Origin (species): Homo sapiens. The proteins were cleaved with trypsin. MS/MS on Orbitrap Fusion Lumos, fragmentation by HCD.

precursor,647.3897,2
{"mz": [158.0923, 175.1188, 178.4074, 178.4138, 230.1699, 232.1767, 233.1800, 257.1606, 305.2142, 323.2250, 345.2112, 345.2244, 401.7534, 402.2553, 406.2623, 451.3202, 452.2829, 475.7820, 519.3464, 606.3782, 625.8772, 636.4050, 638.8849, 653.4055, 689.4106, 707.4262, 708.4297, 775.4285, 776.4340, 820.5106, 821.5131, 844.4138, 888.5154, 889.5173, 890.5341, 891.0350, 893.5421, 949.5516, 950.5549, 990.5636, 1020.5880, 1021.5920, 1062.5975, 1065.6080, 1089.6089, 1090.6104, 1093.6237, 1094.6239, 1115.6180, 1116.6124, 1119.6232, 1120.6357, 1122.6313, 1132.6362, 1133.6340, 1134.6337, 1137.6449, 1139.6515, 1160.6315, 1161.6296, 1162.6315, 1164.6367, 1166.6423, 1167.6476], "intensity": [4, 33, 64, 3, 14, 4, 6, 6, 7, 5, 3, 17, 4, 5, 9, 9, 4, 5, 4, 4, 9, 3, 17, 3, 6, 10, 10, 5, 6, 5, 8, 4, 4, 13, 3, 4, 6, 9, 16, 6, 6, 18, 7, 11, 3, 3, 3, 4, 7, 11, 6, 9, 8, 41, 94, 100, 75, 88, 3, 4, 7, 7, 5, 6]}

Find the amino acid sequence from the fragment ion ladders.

The 2+ precursor at m/z 647.3897 corresponds to a neutral mass of 1292.765 Da.

y ions: C-terminus first, starting mass water plus a proton (19.018):
y1 175.1188: +156.1010 = R
y3 345.2244: +170.1056 = possibly A + V, or G + L/I
y 775.4285: +430.2041 = residues not identified by this step
y 888.5154: +113.0869 = L/I
Spacing between the final y ion and MH+: 405.26 = T with the terminal +304.21

Series: b; read from: N-terminus; start: a proton (1.007):
b1 406.2623: +405.2550 = T with the terminal +304.21
b2 519.3464: +113.0841 = L/I
b3 606.3782: +87.0318 = S
b4 707.4262: +101.0480 = T
b5 820.5106: +113.0844 = L/I
b6 949.5516: +129.0410 = E
b7 1020.5880: +71.0364 = A
Step from the final b ion to the whole peptide (MH+ - H2O): 255.17 = possibly R + V

Between the cleavages of b 1020.5880 and y 175.1188, by the precursor mass: 99.07 = V

The peptide [TMTpro]-TISTLEAVR is the match, with a theoretical mass of 1292.762 Da. Telling L from I takes more than these masses.

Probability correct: 99%
Fragment ions:
* 158.0923 = y1-NH3
* 175.1188 = y1
* 257.1606 = y2-NH3
* 305.2142 = tag ion
* 345.2244 = y3
* 406.2623 = b1
* 519.3464 = b2
* 606.3782 = b3
* 689.4106 = b4-H2O
* 707.4262 = b4
* 775.4285 = y7
* 820.5106 = b5
* 888.5154 = y8
* 949.5516 = b6
* 1020.5880 = b7